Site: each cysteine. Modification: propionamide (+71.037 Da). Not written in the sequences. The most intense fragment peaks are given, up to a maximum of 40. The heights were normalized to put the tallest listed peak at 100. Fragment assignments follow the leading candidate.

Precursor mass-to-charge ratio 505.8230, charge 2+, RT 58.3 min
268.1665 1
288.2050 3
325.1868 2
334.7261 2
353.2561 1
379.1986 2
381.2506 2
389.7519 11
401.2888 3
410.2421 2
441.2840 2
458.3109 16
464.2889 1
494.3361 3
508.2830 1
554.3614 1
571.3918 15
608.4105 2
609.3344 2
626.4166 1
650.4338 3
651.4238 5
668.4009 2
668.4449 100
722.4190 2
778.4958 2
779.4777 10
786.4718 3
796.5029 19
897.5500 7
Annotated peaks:
mz,ion
288.2050,y2
401.2888,y3
458.3109,y4
571.3918,y5
668.4449,y6
334.7261,y6²⁺
796.5029,y7
897.5500,y8
441.2840,y4-NH3
554.3614,y5-NH3
651.4238,y6-NH3
779.4777,y7-NH3
325.1868,b3-H2O
268.1665,internal PLG
381.2506,internal PLGL
494.3361,internal PLGLL
Plausible peptides:
1. LTQPLGLLR 0.99
Modified residues: none
Elemental formula: C46H83N13O12
Precursor mass error: +3.0 ppm
Backbone bonds with an ion: 7 of 8
Protein: Myeloid-associated differentiation marker (MYADM, Q96S97)
Protein positions: 32-40
Species: Homo sapiens
Precursor neutral mass: 1009.631 Da
Peptide ends: one end was not made by the enzyme
Residues the ladder does not order: L8-R9

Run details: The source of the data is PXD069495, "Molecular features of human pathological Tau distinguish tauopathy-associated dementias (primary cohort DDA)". Organism: Homo sapiens. Proteins were proteolysed with trypsin. Spectrometer: timsTOF Pro.